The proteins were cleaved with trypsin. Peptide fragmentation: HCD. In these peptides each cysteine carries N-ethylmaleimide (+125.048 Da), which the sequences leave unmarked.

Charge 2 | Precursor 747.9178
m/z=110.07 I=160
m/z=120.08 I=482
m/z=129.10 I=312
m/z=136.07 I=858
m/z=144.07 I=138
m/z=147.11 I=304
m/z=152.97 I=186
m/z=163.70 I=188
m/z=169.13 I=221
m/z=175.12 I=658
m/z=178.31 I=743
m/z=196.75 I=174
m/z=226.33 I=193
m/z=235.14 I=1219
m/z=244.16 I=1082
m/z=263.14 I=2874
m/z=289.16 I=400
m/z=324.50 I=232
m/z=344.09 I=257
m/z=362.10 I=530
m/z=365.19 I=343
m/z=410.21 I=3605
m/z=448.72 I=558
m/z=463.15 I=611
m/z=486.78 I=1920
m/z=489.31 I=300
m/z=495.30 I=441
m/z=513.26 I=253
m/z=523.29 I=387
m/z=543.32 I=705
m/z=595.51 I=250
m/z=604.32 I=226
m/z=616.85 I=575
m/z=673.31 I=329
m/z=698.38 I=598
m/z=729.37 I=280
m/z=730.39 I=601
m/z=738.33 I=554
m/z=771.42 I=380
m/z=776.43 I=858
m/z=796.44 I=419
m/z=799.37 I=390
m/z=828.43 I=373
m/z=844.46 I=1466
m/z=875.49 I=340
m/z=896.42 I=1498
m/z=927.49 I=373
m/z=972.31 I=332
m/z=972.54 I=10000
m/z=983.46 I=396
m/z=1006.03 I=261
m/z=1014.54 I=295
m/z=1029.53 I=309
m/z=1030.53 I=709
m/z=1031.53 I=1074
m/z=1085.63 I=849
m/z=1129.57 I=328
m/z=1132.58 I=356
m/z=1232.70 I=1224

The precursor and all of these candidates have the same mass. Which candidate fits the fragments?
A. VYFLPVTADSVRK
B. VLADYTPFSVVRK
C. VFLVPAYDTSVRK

A, VYFLPVTADSVRK.

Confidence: firm
Peak identities: imm F at 120.08; y1-H2O at 129.10; imm Y at 136.07; y1 at 147.11; a2 at 235.14; b2 at 263.14; b3 at 410.21; y9²⁺ at 486.78; y4 at 489.31; a4 at 495.30; b4 at 523.29; y10²⁺ at 543.32; y11²⁺ at 616.85; y12²⁺ at 698.38; y7 at 776.43; y8 at 875.49; y9 at 972.54; y10 at 1085.63; y11 at 1232.70
Likely co-fragmented peptide: RTWIVDGVSDQSPGYEFQR (3+, m/z 747.36): y1 at 175.12; y6 at 799.37; b7 at 828.43; y7 at 896.42; b10 at 1129.57